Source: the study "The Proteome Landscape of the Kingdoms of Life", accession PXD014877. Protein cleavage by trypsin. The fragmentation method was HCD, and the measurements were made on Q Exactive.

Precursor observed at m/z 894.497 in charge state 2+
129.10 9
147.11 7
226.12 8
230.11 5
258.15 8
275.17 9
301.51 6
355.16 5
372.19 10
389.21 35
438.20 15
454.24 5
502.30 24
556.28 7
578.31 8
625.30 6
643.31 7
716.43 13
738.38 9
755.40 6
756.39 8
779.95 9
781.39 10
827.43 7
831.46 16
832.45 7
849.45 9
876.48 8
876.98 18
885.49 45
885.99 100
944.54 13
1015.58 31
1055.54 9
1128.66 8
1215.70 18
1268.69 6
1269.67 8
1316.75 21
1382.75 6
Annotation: y1-H2O 129.10, y1 147.11, b2 230.11, y2-NH3 258.15, y2 275.17, y3-NH3 372.19, y3 389.21, b4-H2O 454.24, y4 502.30, b5-NH3 556.28, b11-H2O++ 578.31, b6-NH3 643.31, y6 716.43, b7-H2O 755.40, b7-NH3 756.39, y14++ 779.95, b8-NH3 827.43, y7 831.46, p-H2O++ 885.49, p-NH3++ 885.99, y8 944.54, y9 1015.58, b10-NH3 1055.54, y10 1128.66, y11 1215.70, b12-H2O 1268.69, b12-NH3 1269.67, y12 1316.75, b13-NH3 1382.75
Candidates, best first:
- QTGK[Carbamidomethyl]TSIAIDTIINQK, probability 0.75
Measured neutral mass: 1786.979 Da